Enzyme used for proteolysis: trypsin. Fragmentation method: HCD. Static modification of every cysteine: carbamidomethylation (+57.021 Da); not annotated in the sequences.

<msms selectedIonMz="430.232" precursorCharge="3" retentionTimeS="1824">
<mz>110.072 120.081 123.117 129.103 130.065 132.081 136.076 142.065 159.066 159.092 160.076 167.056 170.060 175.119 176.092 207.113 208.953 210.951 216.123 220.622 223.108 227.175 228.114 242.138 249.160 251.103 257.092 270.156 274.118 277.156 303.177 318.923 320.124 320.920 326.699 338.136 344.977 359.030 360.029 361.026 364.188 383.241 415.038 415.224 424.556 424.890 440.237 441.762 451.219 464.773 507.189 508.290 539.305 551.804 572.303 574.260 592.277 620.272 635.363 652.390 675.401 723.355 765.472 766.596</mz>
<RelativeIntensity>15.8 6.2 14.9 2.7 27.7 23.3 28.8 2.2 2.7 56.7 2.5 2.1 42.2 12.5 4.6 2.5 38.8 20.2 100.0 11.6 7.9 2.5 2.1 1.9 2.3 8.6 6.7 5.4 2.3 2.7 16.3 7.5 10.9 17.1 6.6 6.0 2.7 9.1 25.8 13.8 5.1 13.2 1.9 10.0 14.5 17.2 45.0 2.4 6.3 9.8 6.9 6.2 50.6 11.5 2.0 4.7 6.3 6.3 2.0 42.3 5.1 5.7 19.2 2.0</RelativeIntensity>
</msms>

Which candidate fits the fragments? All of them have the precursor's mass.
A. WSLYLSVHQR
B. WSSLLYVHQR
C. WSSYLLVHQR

C = WSSYLLVHQR. Totals of matched b and y ions: 9 for A, 10 for B and 14 for C.

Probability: 99%
Labelled peaks: 110.072 -> imm(H), 136.076 -> imm(Y), 159.092 -> imm(W), 175.119 -> y1, 220.622 -> y3^2+, 223.108 -> int SY-28, 227.175 -> int LL, 249.160 -> int YL-28, 251.103 -> int SY, 270.156 -> y4^2+, 274.118 -> b2, 277.156 -> int YL, 303.177 -> y2, 320.124 -> int SSY-18, 326.699 -> y5^2+, 338.136 -> int SSY, 364.188 -> int SYL, 383.241 -> y6^2+, 424.556 -> precursor-17^3+, 424.890 -> precursor-17^3+ M+1, 440.237 -> y3, 451.219 -> int SSYL, 464.773 -> y7^2+, 508.290 -> y8^2+, 539.305 -> y4, 551.804 -> y9^2+, 635.363 -> y5-17, 652.390 -> y5, 765.472 -> y6